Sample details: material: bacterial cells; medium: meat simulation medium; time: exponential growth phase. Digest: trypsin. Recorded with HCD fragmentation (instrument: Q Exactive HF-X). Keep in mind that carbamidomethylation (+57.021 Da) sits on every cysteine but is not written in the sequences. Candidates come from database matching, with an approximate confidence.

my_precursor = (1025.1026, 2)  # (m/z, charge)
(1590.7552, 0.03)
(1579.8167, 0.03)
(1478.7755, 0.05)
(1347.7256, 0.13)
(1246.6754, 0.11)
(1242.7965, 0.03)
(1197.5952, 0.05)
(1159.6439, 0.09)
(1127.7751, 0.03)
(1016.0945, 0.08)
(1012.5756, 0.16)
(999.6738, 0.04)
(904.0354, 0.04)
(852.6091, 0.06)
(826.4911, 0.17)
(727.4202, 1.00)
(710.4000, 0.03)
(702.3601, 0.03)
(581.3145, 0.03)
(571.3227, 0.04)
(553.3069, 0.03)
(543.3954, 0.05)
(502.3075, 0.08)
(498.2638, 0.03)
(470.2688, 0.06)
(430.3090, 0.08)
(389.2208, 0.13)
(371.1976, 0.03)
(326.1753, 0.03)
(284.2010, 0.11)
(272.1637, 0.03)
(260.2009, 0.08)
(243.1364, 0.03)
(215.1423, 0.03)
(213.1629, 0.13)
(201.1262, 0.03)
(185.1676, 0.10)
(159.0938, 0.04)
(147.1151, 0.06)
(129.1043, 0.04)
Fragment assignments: 129.1043: y1-H2O, 147.1151: y1, 215.1423: a2, 243.1364: b2, 260.2009: y2, 326.1753: b3-H2O, 430.3090: y4, 498.2638: b5-H2O, 543.3954: y5, 852.6091: y8, 904.0354: y16++, 999.6738: y9, 1016.0945: prec-H2O++, 1127.7751: y10, 1197.5952: b10, 1242.7965: y11
Best match: ELTATYQDKFPLVIGILK
How sure: 0.99
Chemical formula: C97H157N21O27; Theoretical neutral mass: 2048.1558 Da; Explained intensity: 22%; Protein's organism: Brochothrix thermosphacta; Order taken from the database: E1-L2, T3-Q7, P11-V13, G15-I16
Likely also present: LVAADTMTSFWVPQLGGQK (2+), giving 213.1629: b2, 284.2010: b3, 389.2208: y4, 470.2688: b5, 502.3075: y5, 702.3601: b7, 727.4202: y7, 826.4911: y8, 1012.5756: y9, 1159.6439: y10, 1246.6754: y11, 1347.7256: y12, 1478.7755: y13, 1579.8167: y14